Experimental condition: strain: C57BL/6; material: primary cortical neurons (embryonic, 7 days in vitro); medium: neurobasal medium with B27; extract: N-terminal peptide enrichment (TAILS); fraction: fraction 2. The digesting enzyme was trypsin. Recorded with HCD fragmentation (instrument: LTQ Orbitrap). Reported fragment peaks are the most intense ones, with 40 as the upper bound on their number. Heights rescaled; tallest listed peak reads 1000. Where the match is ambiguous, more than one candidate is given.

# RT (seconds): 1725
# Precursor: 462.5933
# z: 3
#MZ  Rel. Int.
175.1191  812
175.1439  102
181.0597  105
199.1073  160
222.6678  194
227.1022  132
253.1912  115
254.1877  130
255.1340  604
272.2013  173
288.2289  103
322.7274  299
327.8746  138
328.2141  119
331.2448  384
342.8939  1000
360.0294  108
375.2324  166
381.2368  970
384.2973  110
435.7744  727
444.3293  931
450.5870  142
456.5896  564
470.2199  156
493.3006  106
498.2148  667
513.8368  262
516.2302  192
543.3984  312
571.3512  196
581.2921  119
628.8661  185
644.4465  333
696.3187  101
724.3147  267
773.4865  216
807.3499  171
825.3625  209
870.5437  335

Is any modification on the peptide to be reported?
Yes, record dimethylation on K4 and dimethylation on K10.

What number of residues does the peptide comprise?
11 residues in total.

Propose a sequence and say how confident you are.
* EDDK(me2)PETVIK(me2)R - 90%

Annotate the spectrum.
y1 175.1191; internal PE-CO 199.1073; y3^2+ 222.6678; internal PE 227.1022; internal K(me2)P 254.1877; y4^2+ 272.2013; y5^2+ 322.7274; y2 331.2448; y8^3+ 342.8939; y9^3+ 381.2368; y7^2+ 435.7744; y3 444.3293; precursor-H2O^3+ 456.5896; b4-H2O 498.2148; y8^2+ 513.8368; b4 516.2302; y4 543.3984; y9^2+ 571.3512; y10^2+ 628.8661; y5 644.4465; b6-H2O 724.3147; y6 773.4865; b7-H2O 825.3625; y7 870.5437